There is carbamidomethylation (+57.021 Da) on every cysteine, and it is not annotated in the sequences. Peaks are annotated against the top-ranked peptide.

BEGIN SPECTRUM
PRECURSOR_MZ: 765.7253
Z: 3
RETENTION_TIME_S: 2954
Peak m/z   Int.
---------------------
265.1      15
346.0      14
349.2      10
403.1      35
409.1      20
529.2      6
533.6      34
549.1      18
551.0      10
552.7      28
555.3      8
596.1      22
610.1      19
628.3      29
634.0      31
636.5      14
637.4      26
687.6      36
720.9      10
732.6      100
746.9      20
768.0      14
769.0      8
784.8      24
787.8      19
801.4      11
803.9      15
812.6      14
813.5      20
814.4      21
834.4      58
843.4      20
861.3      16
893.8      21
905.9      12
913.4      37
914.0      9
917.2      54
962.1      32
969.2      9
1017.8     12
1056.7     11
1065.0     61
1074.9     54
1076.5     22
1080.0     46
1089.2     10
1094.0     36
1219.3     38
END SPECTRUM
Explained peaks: {"y_5": 529.2, "y_5++": 265.1, "y_6 +V": 628.3, "y_8 +DA": 814.4, "y_9 +V": 913.4, "y_10 +Y": 1076.5, "b_10": 1219.3, "b_10++": 610.1, "b_14++": 834.4, "b_19++": 1074.9, "y_17++ or b_17++": 969.2}
ID: KETYNFSDAYYVDAVGLLVK
Estimated confidence: 0.90
Calculated mass: 2294.1471 Da
Error: +3.0 ppm
Explained intensity: 25%
Taxon: Trichococcus patagoniensis
Measured neutral mass: 2294.154 Da

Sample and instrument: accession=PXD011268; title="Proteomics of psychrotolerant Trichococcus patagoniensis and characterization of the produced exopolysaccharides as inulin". This one is from Trichococcus patagoniensis. Sample details: strain: DSM 18806T; material: cells; treatment: growth at 30 °C; extract: French press lysate, in-gel tryptic digest; fraction: gel slice d. Enzyme used for proteolysis: trypsin. Measured on LTQ Orbitrap (CID). MS2 resolution: low (0.5 m/z tolerance).